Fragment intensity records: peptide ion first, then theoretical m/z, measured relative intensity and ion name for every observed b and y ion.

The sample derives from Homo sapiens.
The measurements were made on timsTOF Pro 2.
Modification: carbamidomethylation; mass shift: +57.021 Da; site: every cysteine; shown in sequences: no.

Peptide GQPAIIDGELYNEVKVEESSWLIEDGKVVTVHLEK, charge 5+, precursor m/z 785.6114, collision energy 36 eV
276.155	61	y2
354.177	44	b4
389.239	42	y3
462.779	59	y8++
467.261	76	b5
526.298	91	y4
555.338	53	y10++
580.345	78	b6
612.851	77	y11++
677.372	73	y12++
726.414	41	y6
733.914	79	y13++
752.394	62	b8
790.456	88	y14++
825.483	65	y7
881.436	57	b9
883.496	81	y15++
924.551	65	y8
927.012	73	y16++
928.475	18	b17++
970.528	55	y17++
994.520	86	b10
1036.513	44	b19++
1099.571	92	y19++
1149.105	100	y20++
1157.584	93	b11
1353.737	25	y12
1699.872	7	b31++

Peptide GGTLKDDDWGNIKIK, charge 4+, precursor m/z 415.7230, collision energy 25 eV
336.724	100	y6++
388.292	51	y3
457.277	20	b5
615.419	33	y5
672.440	63	y6
802.358	49	b8
858.520	57	y7
1045.458	31	b10

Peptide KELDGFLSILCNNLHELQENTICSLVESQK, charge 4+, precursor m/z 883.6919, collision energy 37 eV
275.171	7	y2
362.203	51	y3
395.719	66	y7++
475.734	80	y8++
486.256	39	b4
491.246	100	y4
502.277	58	b9++
532.276	62	y9++
590.314	66	y5
703.398	48	y6
790.430	84	y7
890.462	31	b8
950.461	97	y8
999.012	40	b17++
1003.546	12	b9
1063.041	44	b18++
1063.545	55	y9
1127.562	58	b19++
1128.550	59	y19++
1164.593	5	y10
1184.584	23	b20++
1208.565	33	y20++
1235.108	28	b21++
1278.636	43	y11
1291.650	47	b22++
1390.703	11	b12
1407.678	33	y12